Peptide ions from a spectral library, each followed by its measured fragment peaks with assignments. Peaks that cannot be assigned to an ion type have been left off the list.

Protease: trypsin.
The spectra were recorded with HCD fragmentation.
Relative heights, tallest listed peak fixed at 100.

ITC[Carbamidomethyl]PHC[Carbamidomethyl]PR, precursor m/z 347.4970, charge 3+
110.072 98 imm H
158.093 7 y1-NH3
175.119 52 y1
187.145 8 a2
197.128 6 b2-H2O
234.091 8 TC[Carbamidomethyl]-CO internal
235.119 23 PH internal
262.086 11 TC[Carbamidomethyl] internal
272.172 33 y2
285.135 24 y4 2+
333.662 9 y5 2+
395.150 8 C[Carbamidomethyl]PH internal
432.204 39 y3
569.263 36 y4
666.314 100 y5
Reliability: almost certain, 99%

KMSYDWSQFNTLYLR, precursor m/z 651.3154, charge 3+
120.081 84 imm F
136.076 76 imm Y
159.092 25 imm W
175.119 66 y1
247.111 24 b4-NH3 2+
288.203 100 y2
451.267 16 y3
564.349 18 y4
625.268 13 b5
665.395 18 y5
779.440 22 y6
Reliability: almost certain, 99%